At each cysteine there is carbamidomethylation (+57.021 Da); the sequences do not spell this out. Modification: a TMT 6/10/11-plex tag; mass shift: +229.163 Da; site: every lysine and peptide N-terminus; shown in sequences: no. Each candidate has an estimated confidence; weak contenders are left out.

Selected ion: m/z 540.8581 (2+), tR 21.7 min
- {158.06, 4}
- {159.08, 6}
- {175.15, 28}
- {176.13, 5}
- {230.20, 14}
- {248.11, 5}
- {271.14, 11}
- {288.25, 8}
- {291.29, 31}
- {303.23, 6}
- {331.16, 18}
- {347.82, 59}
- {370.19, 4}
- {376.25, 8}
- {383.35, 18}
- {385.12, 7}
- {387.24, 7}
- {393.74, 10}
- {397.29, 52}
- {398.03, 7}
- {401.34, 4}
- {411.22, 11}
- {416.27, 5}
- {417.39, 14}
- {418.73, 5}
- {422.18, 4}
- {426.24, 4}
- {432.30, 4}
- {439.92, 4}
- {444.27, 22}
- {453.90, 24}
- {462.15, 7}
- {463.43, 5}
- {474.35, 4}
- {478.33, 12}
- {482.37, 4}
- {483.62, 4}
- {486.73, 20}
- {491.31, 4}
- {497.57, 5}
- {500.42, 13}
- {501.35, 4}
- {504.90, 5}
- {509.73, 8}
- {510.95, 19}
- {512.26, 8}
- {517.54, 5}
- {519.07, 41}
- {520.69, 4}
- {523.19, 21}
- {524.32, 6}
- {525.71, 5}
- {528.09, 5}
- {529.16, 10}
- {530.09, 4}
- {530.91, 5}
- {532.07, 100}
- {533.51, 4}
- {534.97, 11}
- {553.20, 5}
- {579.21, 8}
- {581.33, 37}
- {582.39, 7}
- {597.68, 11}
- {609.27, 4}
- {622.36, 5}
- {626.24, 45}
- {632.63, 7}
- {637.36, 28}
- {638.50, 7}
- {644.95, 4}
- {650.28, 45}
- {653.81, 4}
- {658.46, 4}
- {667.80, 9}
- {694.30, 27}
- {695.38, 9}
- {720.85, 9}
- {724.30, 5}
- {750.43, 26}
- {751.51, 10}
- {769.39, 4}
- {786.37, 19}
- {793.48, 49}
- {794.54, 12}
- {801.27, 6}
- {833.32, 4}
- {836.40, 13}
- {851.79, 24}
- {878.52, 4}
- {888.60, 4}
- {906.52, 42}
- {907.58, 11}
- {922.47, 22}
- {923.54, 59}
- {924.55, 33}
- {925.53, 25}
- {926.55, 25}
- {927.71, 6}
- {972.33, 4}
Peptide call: TLHLVLR (0.99)
Modifications: only the fixed ones; Formula: C47[13C]4H90N13[15N]O11; Theoretical neutral mass: 1079.7018 Da; Precursor error: -0.1 ppm; Explained intensity: 45%; Bonds covered: 6 of 6; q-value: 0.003; Neutral mass: 1079.702 Da
Ion assignments: 158.06 -> y(1)-NH3, 175.15 -> y(1), 271.14 -> y(2)-NH3, 288.25 -> y(2), 303.23 -> a(1), 331.16 -> b(1), 347.82 -> b(4)++, 370.19 -> y(3)-NH3, 387.24 -> y(3), 397.29 -> b(5)++, 416.27 -> a(2), 426.24 -> b(2)-H2O, 444.27 -> b(2), 453.90 -> b(6)++, 500.42 -> y(4), 501.35 -> y(4) 13C, 532.07 -> precursor-H2O++, 581.33 -> b(3), 582.39 -> b(3) 13C, 637.36 -> y(5), 638.50 -> y(5) 13C, 694.30 -> b(4), 695.38 -> b(4) 13C, 750.43 -> y(6), 751.51 -> y(6) 13C, 793.48 -> b(5), 794.54 -> b(5) 13C, 878.52 -> a(6), 888.60 -> b(6)-H2O, 906.52 -> b(6), 907.58 -> b(6) 13C

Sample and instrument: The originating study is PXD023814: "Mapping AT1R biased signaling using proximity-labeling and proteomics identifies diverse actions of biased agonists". organism=Homo sapiens. Experimental condition: material: cells (streptavidin-enriched proximity-labeled proteins); genotype: doxycycline-inducible AT1R-APEX overexpression; extract: biotin-streptavidin enrichment; method: TMT multiplexed labeling, Orbitrap. The proteins underwent trypsin digestion. Fragmentation method: CID. Fragments were measured at unit resolution, so match them within 0.5 m/z.